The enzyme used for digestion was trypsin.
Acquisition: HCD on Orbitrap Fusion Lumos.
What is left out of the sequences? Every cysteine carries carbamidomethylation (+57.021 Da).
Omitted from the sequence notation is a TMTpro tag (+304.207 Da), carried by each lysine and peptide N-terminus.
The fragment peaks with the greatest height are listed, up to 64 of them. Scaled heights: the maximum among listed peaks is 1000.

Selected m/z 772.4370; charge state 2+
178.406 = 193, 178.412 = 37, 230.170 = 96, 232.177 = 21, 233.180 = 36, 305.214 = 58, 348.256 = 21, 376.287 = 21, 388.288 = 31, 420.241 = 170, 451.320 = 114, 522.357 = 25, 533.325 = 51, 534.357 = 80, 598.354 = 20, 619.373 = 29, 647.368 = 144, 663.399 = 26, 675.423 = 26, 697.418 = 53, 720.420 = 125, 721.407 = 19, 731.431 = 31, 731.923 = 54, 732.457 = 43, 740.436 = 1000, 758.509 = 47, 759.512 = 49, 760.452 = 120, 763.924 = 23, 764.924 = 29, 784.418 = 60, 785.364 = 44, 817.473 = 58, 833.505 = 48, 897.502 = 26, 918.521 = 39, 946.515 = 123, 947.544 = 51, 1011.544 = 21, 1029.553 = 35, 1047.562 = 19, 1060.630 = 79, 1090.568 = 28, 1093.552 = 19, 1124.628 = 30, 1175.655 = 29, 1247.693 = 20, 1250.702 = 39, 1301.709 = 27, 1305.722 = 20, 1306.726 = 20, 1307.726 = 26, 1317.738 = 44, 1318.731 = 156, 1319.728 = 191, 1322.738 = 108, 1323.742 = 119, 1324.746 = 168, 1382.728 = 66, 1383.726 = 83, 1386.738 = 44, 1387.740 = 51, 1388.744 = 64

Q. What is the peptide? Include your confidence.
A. DLNLGEM(ox)K, probability 99%

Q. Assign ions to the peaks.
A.
mz,ion
305.214,whole tag
420.241,b1
451.320,y1
533.325,b2
534.357,y2-CH4SO
598.354,y2
619.373,a3
647.368,b3
663.399,y3-CH4SO
720.420,y4-CH4SO
732.457,a4
740.436,precursor-CH4SO²⁺
760.452,b4
763.924,precursor-NH3²⁺
784.418,y4
817.473,b5
833.505,y5-CH4SO
897.502,y5
918.521,a6
946.515,b6
947.544,y6-CH4SO
1011.544,y6
1029.553,b7-CH4SO
1060.630,y7-CH4SO
1093.552,b7
1124.628,y7

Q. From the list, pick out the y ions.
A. y1, y2, y4, y5, y6 and y7.

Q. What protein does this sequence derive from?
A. Programmed cell death protein 4 (PDCD4, Q53EL6), residues 190 to 197.